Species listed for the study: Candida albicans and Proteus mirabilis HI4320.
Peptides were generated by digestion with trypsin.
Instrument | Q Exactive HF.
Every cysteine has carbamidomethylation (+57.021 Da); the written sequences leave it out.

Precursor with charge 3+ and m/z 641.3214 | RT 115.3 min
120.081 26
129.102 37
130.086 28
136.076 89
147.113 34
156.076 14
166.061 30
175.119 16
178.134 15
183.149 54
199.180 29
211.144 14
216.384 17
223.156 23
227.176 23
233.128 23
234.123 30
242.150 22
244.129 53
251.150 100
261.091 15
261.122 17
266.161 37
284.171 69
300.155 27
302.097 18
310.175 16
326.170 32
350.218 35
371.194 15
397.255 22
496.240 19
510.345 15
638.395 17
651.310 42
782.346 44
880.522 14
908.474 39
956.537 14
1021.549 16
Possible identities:
- LHVDEGMMEEIQLLHK, 99%
Mods: none | Elemental formula: C83H136N22O26S2 | Theoretical neutral mass: 1920.9438 Da | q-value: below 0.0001 | Protein: Signal recognition particle protein (ffh, B4EUW3) | Protein's organism: Proteus mirabilis
Annotated peaks:
b(2) 251.15
y(2) 284.17
b(7) 782.35
b(6) 651.31
y(2)-H2O 266.16
y(1)-H2O 129.10
b(3) 350.22
y(1) 147.11
y(1)-NH3 130.09
b(4)^2 233.13
a(2) 223.16
y(3) 397.26
int. DEG 302.10
y(5) 638.40
y(4) 510.35
int. EIQ 371.19
y(7) 880.52